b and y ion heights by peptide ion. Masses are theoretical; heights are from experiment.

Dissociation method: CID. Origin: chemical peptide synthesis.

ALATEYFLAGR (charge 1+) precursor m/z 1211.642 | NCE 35
726.393,1000 = y6
796.388,190 = b7
1027.521,180 = y9
855.436,150 = y7
909.472,100 = b8
956.484,70 = y8
980.509,70 = b9
1140.605,70 = y10
649.319,60 = b6
563.330,40 = y5
416.262,20 = y4
486.256,20 = b5

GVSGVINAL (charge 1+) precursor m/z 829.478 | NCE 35
698.383,1000 = b8
513.303,469 = b6
673.388,344 = y7
627.346,240 = b7
430.266,198 = y4
400.219,167 = b5
586.356,62 = y6
301.151,21 = b4
317.182,21 = y3
529.334,10 = y5

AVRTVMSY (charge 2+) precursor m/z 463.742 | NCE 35
658.370,1000 = b6
745.403,770 = b7
269.113,760 = y2
182.081,460 = y1
527.330,320 = b5
400.154,210 = y3
373.205,140 = b7^2+
756.371,130 = y6
327.214,110 = b3
600.270,60 = y5
171.113,30 = b2
428.262,20 = b4
329.689,10 = b6^2+
499.222,10 = y4

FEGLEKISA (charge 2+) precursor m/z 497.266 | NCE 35
717.414,1000 = y7
277.118,500 = b2
452.742,340 = b8^2+
547.309,300 = y5
817.445,290 = b7
447.224,130 = b4
177.087,110 = y2
418.266,80 = y4
576.266,80 = b5
334.140,70 = b3
904.477,70 = b8
423.732,40 = y8^2+
660.393,40 = y6
846.457,40 = y8
704.361,30 = b6
409.226,20 = b7^2+
209.637,10 = y4^2+

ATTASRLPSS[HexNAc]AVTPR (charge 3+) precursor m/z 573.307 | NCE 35
773.415,1000 = y13^2+
687.373,940 = y11^2+
722.891,620 = y12^2+
723.875,530 = b13^2+
509.264,350 = y8^2+
701.394,260 = b7
643.857,160 = y10^2+
472.288,110 = y4
272.172,100 = y2
345.177,100 = b4
443.243,100 = b9^2+
565.806,90 = y9^2+
373.219,80 = y3
399.727,80 = b8^2+
460.738,80 = y7^2+
833.436,80 = y6
173.092,70 = b2
543.325,60 = y5
1017.521,60 = y8
351.201,40 = b7^2+
432.209,40 = b5
588.310,40 = b6
187.113,30 = y3^2+
623.817,30 = b11^2+
823.939,30 = y14^2+
885.479,30 = b9
920.468,30 = y7
175.119,20 = y1
274.140,20 = b3
417.222,20 = y6^2+
673.352,20 = b12^2+
772.402,20 = b14^2+
798.447,20 = b8

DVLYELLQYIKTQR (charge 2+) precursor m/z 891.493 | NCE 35
936.526,1000 = y7
808.468,457 = y6
1049.610,414 = y8
727.904,343 = y11^2+
1162.694,300 = y9
733.377,229 = b6
833.980,214 = y13^2+
846.461,186 = b7
784.446,171 = y12^2+
1291.737,171 = y10
645.404,157 = y5
532.320,143 = y4
620.293,129 = b5
404.225,114 = y3
1454.800,114 = y11
646.372,100 = y10^2+
581.851,86 = y9^2+
1137.583,86 = b9
974.519,71 = b8
328.187,57 = b3
303.178,43 = y2
491.250,43 = b4
1250.667,43 = b10
1607.868,43 = b13
689.884,14 = b11^2+
1479.809,14 = b12

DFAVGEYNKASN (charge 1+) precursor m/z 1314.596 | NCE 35
1095.510,1000 = b10
1182.543,700 = b11
1199.569,440 = y11
882.395,240 = y8
981.464,160 = y9
782.336,140 = b7
696.331,130 = y6
1024.473,120 = b9
1052.501,120 = y10
896.378,90 = b8
533.268,80 = y5
619.272,70 = b6
419.225,40 = y4
825.374,30 = y7
433.208,20 = b4

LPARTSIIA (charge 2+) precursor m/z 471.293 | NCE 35
426.769,1000 = b8^2+
739.446,570 = b7
370.227,300 = b7^2+
414.751,210 = y8^2+
203.139,130 = y2
438.282,50 = b4
626.362,50 = b6
731.441,40 = y7
852.530,30 = b8
211.144,20 = b2
313.685,20 = b6^2+
828.494,20 = y8

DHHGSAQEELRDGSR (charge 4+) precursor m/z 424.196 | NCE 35
481.239,1000 = y8^2+
352.196,500 = y6^2+
416.717,290 = y7^2+
545.268,240 = y9^2+
367.154,210 = b7^2+
319.172,200 = y3
496.197,160 = b9^2+
580.786,160 = y10^2+
303.125,110 = b6^2+
459.204,110 = b12^3+
267.606,90 = b5^2+
363.848,60 = y9^3+
431.676,60 = b8^2+
245.105,50 = b7^3+
253.093,50 = b2
387.527,50 = y10^3+
534.206,50 = b5
605.243,50 = b6
295.654,40 = y5^2+
390.152,40 = b3
434.199,40 = y4
447.173,40 = b4
478.212,40 = b13^3+
195.580,30 = b3^2+
624.302,20 = y11^2+
652.813,20 = y12^2+
733.301,20 = b7
175.119,10 = y1
224.090,10 = b4^2+
331.134,10 = b9^3+
435.544,10 = y12^3+

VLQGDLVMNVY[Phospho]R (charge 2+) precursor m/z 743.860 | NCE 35
725.419,1000 = b7
762.300,680 = y5
637.784,410 = y10^2+
861.369,330 = y6
631.260,310 = y4
1146.501,260 = y9
694.326,210 = y11^2+
418.149,170 = y2
856.460,160 = b8
626.351,150 = b6
974.453,140 = y7
1069.571,100 = b10
517.217,90 = y3
573.754,90 = y9^2+
1089.480,80 = y8
513.267,70 = b5
970.503,60 = b9
1312.601,50 = b11
341.218,40 = b3
545.244,30 = y8^2+
1274.560,30 = y10
398.240,20 = b4
487.730,20 = y7^2+
431.188,10 = y6^2+